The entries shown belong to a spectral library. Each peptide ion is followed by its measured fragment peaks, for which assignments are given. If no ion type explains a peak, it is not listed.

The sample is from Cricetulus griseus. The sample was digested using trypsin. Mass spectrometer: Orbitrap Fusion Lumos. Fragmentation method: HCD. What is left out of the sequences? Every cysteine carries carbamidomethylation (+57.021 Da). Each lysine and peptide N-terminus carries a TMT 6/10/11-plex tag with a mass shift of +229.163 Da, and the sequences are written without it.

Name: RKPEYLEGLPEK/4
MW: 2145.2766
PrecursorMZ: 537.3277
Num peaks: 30
199.108 67 internal PE-CO
227.103 38 internal PE
230.170 118 whole tag
292.684 26 y(3)-H2O^2
301.690 358 y(3)^2
323.880 71 b(4)^3
372.269 24 b(2)^2
376.276 402 y(1)
378.235 46 b(5)^3
415.929 45 b(6)^3
458.943 145 b(7)^3
476.803 53 b(4)-NH3^2
477.951 346 b(8)^3
485.317 136 b(4)^2
487.309 69 y(2)-H2O
505.319 517 y(2)
558.336 71 b(5)-NH3^2
566.849 158 b(5)^2
584.362 23 y(3)-H2O
602.372 728 y(3)
614.877 48 b(6)-NH3^2
623.390 126 b(6)^2
679.399 61 b(7)-NH3^2
687.912 441 b(7)^2
707.415 22 b(8)-H2O^2
707.910 117 b(8)-NH3^2
716.422 999 b(8)^2
772.475 19 y(5)
772.964 62 b(9)^2
1431.836 41 b(8)
Certainty: confident, 99%

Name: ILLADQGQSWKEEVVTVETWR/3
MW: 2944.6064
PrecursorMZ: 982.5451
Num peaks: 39
158.093 32 y(1)-NH3
159.092 126 imm(W)
175.119 178 y(1)
183.113 34 internal VT-H2O
201.123 57 internal VT
229.118 33 internal EV
230.170 999 whole tag
315.260 212 a(1)
343.255 359 b(1)
344.172 46 y(2)-NH3
456.338 298 b(2)
462.246 125 y(3)
569.422 178 b(3)
591.289 58 y(4)
640.460 94 b(4)
690.357 48 y(5)
755.486 236 b(5)
791.404 101 y(6)
802.946 33 y(11)^2
883.544 59 b(6)
890.472 87 y(7)
895.985 34 y(12)^2
940.567 35 b(7)
979.043 89 b(13)^2
989.540 94 y(8)
1028.578 70 b(14)^2
1032.042 40 y(15)^2
1068.626 48 b(8)
1078.113 40 b(15)^2
1087.562 57 y(16)-NH3^2
1096.070 54 y(16)^2
1118.584 102 y(9)
1155.657 37 b(9)
1189.101 60 y(18)^2
1245.646 58 y(19)^2
1247.626 85 y(10)
1302.189 47 y(20)^2
1604.881 49 y(11)
1877.988 40 y(13)
Certainty: confident, 99%

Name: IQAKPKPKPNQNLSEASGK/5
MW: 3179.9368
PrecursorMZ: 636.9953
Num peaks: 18
230.170 782 whole tag
343.255 214 b(1)
376.276 369 y(1)
433.297 865 y(2)
450.308 147 b(4)^2
520.330 999 y(3)
591.367 686 y(4)
603.417 153 b(8)^3
633.393 108 prec-H2O^5
666.412 228 internal PKPN
673.780 117 b(10)^3
716.467 114 b(11)^3
720.410 379 y(5)
754.481 672 b(12)^3
792.174 177 b(13)^3
807.441 549 y(6)
821.186 326 b(14)^3
864.200 297 b(15)^3
Certainty: confident, 99%